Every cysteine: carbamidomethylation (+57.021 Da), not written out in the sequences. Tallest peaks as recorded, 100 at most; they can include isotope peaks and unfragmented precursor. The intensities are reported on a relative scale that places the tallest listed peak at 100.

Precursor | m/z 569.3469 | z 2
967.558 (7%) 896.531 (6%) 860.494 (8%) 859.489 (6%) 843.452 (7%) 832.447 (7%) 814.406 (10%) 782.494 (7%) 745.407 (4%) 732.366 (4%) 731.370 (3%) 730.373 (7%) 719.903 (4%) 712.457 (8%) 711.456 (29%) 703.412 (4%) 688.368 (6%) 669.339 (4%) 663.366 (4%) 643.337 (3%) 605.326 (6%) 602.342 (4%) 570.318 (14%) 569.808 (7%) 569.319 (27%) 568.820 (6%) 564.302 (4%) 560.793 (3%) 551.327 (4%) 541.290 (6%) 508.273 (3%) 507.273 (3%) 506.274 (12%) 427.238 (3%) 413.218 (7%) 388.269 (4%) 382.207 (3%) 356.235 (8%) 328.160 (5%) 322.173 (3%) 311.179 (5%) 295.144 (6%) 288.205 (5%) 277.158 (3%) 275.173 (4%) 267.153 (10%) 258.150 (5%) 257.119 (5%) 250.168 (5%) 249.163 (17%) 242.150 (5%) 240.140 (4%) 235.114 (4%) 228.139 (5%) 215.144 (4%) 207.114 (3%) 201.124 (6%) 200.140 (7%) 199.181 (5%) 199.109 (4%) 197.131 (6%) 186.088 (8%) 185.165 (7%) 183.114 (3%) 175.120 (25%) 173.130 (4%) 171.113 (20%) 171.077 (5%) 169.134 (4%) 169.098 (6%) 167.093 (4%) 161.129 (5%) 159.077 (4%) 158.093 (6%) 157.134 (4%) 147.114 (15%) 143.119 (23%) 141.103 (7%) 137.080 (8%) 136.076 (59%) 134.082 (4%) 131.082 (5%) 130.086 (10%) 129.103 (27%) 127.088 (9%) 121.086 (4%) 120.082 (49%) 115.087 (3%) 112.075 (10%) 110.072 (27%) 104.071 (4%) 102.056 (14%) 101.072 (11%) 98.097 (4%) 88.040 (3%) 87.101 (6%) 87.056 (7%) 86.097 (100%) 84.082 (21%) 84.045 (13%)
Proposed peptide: VAANAPK(fo)GILR, 0.90
PTMs: formylation on K7 | Theoretical neutral mass: 1136.6666 Da | Error: +11.1 ppm | Share of listed intensity explained: 30% | Backbone bonds with an ion: 6 of 10 | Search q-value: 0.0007 | Species: Homo sapiens | Measured neutral mass: 1136.679 Da
Ions assigned:
86.097 immonium L/I
87.056 immonium N
87.101 immonium L/I isotope
143.119 a2
158.093 y1-NH3
171.113 b2
175.120 y1
242.150 b3
288.205 y2
356.235 y6++
427.238 b5
506.274 b6-H2O
507.273 b6-H2O isotope
711.456 y6
712.457 y6 isotope
782.494 y7
896.531 y8
967.558 y9

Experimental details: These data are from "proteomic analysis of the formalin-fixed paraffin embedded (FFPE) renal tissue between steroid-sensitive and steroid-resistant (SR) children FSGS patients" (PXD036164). Organism(s): Homo sapiens. Sample details: material: kidney biopsy, formalin-fixed paraffin-embedded; clinical group: focal segmental glomerulosclerosis (children). Proteins were proteolysed with trypsin. Fragmentation: HCD; instrument: Q Exactive HF.